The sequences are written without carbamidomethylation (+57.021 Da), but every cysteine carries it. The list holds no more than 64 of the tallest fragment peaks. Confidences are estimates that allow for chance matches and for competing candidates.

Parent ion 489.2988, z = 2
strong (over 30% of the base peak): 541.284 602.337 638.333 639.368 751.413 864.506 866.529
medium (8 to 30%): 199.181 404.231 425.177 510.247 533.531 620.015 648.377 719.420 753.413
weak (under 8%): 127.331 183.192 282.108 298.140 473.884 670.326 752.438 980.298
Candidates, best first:
1. LLLPHWAK (99%)
Modified residues: none
Formula: C49H76N12O9
Theoretical neutral mass: 976.5858 Da
Protein match: Lysosomal acid glucosylceramidase (GBA1, P04062)
Location: 325-332
Taxon: Homo sapiens
Neutral mass: 976.583 Da
Order not fixed by the main ion series: W6-K8
Ions assigned:
m/z 199.181: a2
m/z 404.231: y3
m/z 541.284: y4
m/z 638.333: y5
m/z 751.413: y6
m/z 864.506: y7

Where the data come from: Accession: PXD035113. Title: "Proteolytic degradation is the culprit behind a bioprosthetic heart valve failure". organism=Homo sapiens. Proteins were cut into peptides with trypsin. Tandem mass spectra were obtained on maXis.